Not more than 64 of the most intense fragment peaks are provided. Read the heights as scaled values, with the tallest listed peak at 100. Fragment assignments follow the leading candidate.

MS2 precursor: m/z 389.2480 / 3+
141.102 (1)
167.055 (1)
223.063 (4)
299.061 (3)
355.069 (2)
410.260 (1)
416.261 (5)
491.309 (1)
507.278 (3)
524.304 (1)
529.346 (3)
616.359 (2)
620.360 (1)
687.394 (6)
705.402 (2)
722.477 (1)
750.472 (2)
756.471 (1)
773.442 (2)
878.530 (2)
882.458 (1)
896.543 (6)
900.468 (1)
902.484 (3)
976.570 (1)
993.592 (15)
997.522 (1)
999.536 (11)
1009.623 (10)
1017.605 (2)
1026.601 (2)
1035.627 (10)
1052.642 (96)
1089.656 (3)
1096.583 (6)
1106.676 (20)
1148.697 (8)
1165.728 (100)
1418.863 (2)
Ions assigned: 1165.728 is precursor, 1009.623 is y_8, 416.261 is y_3, 529.346 is y_4, 507.278 is b_4-NH3, 878.530 is b_7, 750.472 is b_6, 1017.605 is b_8-NH3, 524.304 is b_4, 620.360 is b_5-NH3, 410.260 is b_3, 756.471 is y_6, 722.477 is a_6
Peptide candidates:
1. RPRNIIQRI: 0.90
Modifications: none
Formula: C50H92N20O12
Monoisotopic mass: 1164.7204 Da
Bond coverage: 6 of 8
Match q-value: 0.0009
Source protein: Evolutionarily conserved signaling intermediate in Toll pathway, mitochondrial (ECSIT, Q9BQ95)
Taxon: Homo sapiens
Neutral mass: 1164.722 Da
Residues whose order the peaks leave open: P2-R3, R8-I9

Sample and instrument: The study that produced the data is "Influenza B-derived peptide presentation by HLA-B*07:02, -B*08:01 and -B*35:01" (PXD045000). The sample derives from Homo sapiens. Experimental condition: strain: C1R.B*07:02; material: B-lymphoblastoid cells; genotype: transfected with HLA-B*07:02; treatment: uninfected; extract: HLA class I peptides immunopurified with W6/32 antibody; fraction: pool 6. No digest: the peptides were measured without adding a protease. Instrument | Q Exactive.